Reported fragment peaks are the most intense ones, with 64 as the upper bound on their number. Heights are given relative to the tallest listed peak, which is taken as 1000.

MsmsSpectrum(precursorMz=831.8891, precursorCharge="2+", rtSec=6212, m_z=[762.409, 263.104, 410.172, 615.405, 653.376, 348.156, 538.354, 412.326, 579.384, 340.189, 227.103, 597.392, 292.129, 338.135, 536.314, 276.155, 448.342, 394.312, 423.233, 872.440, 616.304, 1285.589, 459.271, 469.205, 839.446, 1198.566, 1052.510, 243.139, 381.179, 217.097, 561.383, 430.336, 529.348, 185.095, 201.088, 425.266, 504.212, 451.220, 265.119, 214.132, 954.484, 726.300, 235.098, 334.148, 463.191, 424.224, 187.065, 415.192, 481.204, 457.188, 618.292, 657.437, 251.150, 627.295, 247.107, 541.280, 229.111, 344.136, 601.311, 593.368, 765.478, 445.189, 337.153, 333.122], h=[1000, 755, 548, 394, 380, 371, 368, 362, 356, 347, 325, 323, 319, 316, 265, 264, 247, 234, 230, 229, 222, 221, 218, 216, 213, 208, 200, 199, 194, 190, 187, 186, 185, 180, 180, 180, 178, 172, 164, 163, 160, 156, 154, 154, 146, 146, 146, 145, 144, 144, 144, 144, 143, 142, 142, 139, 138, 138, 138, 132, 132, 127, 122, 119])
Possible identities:
- FDFAEYQPELFEK [very high]
Chemical formula: C80H107N15O24 | Monoisotopic mass: 1661.7613 Da | Precursor error: +1.4 ppm | Matched intensity: 29% | Bonds covered: 6 of 12 | From protein: Collagen alpha-3(VI) chain (Col6a3, E9PWQ3) | Species: Mus musculus | Termini: one end was not made by the enzyme
Assignments: y6 762.409; b2 263.104; b3 410.172; internal FAE 348.156; internal PEL 340.189; y4 536.314; y2 276.155; y7-18 872.440; b4-18 463.191; b4 481.204; y10-18^2 618.292; y10^2 627.295

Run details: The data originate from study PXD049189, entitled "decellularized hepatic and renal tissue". Sample species: Mus musculus. The peptides come from proteins digested with trypsin. Recorded on impact II.